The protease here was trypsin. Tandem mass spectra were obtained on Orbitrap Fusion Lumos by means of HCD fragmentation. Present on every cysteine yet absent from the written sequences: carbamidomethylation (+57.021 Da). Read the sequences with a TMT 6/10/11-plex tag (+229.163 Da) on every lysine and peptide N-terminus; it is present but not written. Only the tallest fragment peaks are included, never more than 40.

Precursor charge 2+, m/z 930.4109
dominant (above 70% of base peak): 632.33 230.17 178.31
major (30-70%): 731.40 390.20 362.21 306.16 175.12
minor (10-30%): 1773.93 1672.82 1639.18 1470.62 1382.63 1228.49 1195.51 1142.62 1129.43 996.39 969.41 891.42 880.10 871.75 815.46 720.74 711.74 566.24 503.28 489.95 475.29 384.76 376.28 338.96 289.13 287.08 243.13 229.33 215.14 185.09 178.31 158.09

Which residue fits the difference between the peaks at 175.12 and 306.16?
Delta = 131.04; match: methionine (M) (residue mass 131.04).

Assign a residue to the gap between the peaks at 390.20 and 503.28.
Gap: 113.08 | Match: leucine or isoleucine (L/I) | Residue mass: 113.08

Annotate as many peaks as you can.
{"175.12": "y1 +R", "306.16": "y2 +M", "566.24": "y4 +ME", "1129.43": "y9", "1228.49": "y10 +V", "1470.62": "y12 +IE", "390.20": "b1 +C", "503.28": "b2 +I", "632.33": "b3 +E", "731.40": "b4 +V", "891.42": "b5 +C", "1195.51": "b8 +CGS", "158.09": "y1-17", "289.13": "y2-17", "362.21": "a1", "475.29": "a2", "215.14": "int. IE-28", "243.13": "int. IE", "230.17": "cleaved tag"}

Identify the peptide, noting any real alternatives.
CIEVCCGSVMEMR - 99%

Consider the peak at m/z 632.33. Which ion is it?
m/z 632.33: b3, the first 3 residues (CIE), charge 1+.